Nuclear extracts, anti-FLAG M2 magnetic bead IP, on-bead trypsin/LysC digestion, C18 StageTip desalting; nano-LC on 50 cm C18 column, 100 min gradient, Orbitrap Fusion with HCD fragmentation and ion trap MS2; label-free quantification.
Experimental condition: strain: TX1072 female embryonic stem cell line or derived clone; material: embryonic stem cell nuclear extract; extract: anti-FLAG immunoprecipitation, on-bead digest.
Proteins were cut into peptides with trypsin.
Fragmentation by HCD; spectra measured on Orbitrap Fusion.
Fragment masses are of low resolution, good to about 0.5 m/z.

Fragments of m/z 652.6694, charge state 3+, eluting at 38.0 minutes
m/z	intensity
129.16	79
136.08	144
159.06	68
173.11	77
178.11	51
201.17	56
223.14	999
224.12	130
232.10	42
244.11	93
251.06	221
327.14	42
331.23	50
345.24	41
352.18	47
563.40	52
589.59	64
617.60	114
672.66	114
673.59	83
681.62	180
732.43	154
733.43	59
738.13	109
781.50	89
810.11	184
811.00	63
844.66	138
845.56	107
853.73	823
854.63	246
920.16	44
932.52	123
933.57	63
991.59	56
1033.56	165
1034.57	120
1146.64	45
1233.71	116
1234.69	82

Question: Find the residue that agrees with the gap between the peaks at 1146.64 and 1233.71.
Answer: The gap is 87.07, which matches serine (S), residue mass 87.03.

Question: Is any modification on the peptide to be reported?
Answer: No reportable modification.

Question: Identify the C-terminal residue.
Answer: K (lysine).

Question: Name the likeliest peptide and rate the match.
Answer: {"SYSGSIQSLTSIGSKESPK": "99%"}

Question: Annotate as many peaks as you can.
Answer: 129.16 -> y1-H2O, 136.08 -> Imm-Y, 223.14 -> a2, 244.11 -> y2, 251.06 -> b2, 331.23 -> y3, 345.24 -> y10+++, 617.60 -> y12++, 681.62 -> y13++, 732.43 -> y7, 733.43 -> y7 M+1, 738.13 -> y14++, 781.50 -> y15++, 810.11 -> y16++, 844.66 -> y17-H2O++, 853.73 -> y17++, 932.52 -> y9, 933.57 -> y9 M+1, 1033.56 -> y10, 1034.57 -> y10 M+1, 1146.64 -> y11, 1233.71 -> y12, 1234.69 -> y12 M+1

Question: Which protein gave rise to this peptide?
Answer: Rho GTPase-activating protein 42 (Arhgap42, B2RQE8), residues 716 to 734.